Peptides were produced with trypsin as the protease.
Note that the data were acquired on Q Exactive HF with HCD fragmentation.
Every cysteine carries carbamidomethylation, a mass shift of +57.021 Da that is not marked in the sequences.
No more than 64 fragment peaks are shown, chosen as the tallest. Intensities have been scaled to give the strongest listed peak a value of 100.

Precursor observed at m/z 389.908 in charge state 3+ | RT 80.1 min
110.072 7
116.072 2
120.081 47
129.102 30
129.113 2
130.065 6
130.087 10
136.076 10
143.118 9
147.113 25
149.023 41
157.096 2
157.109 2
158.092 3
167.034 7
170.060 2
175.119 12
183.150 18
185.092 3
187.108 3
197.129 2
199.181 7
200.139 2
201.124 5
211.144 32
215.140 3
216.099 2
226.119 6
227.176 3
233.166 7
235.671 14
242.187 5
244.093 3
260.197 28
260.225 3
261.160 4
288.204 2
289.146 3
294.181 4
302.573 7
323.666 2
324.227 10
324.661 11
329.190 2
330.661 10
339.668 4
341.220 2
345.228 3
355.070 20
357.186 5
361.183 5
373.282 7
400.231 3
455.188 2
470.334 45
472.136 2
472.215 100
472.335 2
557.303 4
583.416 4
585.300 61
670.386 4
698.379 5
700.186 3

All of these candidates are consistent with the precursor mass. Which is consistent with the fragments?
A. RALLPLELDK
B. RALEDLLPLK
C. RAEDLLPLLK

Best fit: C

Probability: 99%
Matched peaks: 129.10 is y1-H2O, 129.11 is a1, 130.09 is y1-NH3, 147.11 is y1, 183.15 is internal-LP-CO, 199.18 is internal-LL-CO, 211.14 is internal-LP, 227.18 is internal-LL, 235.67 is y4 2+, 242.19 is y2-H2O, 260.20 is y2, 324.23 is internal-LLP, 329.19 is a3, 357.19 is b3, 373.28 is y3, 455.19 is b4-NH3, 470.33 is y4, 472.22 is b4, 557.30 is a5, 583.42 is y5, 585.30 is b5, 670.39 is a6, 698.38 is b6